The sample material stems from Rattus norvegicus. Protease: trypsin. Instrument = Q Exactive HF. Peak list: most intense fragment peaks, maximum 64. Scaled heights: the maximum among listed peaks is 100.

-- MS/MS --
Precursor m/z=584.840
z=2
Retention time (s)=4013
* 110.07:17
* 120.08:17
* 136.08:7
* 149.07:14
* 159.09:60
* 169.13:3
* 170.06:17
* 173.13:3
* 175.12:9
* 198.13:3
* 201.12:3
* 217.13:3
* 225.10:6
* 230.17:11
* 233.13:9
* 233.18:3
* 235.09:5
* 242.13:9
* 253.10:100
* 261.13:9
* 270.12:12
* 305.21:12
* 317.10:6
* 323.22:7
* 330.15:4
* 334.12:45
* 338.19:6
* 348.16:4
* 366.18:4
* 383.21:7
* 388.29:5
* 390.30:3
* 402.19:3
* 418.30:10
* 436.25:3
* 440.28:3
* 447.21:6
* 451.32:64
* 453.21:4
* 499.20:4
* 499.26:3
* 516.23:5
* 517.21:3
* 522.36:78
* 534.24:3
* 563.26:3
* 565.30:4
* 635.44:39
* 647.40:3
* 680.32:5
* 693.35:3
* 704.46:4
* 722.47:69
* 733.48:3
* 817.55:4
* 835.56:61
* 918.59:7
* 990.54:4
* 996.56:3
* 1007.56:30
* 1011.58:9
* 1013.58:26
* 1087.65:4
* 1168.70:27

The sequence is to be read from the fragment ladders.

The precursor at m/z 584.840, charge 2+, has a neutral mass of 1167.665 Da.

y ions: C-terminus first, starting mass water plus a proton (19.018):
y1 451.32: +432.30 = K(+304.21)
y2 522.36: +71.04 = A
y3 635.44: +113.08 = L/I
y4 722.47: +87.03 = S
y5 835.56: +113.09 = L/I
The whole peptide (MH+) lies 333.11 above the last y ion, matching possibly M(+15.99) + W

The b ions, taken from the N-terminus, build up from a proton (1.007):
b2 334.12: +333.11 = possibly M(+15.99) + W
b3 447.21: +113.09 = L/I
b4 534.24: +87.03 = S
From the final b ion to the full peptide (MH+, water subtracted): 616.42 = a stretch of undetermined residues

Together the steps give {333.11}LSLAK(+304.21), with each open stretch written as its mass. L stands for leucine or isoleucine, which have the same mass.

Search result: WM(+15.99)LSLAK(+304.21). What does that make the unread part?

WM(+15.99) accounts for the 333.11 gap (calc. 333.115).
Calculated mass 1167.665 Da; observed 1167.665 Da.

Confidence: high, 98%
Annotation: 159.09 is imm. W, 173.13 is internal LS-CO, 201.12 is internal LS, 233.13 is internal M(+15.99)L-CO, 261.13 is internal M(+15.99)L, 270.12 is b2-CH4SO, 305.21 is cleaved tag, 330.15 is internal M(+15.99)LS-H2O, 334.12 is b2, 348.16 is internal M(+15.99)LS, 383.21 is b3-CH4SO, 447.21 is b3, 451.32 is y1, 516.23 is b4-H2O, 522.36 is y2, 534.24 is b4, 635.44 is y3, 704.46 is y4-H2O, 722.47 is y4, 817.55 is y5-H2O, 835.56 is y5, 918.59 is y6-CH4SO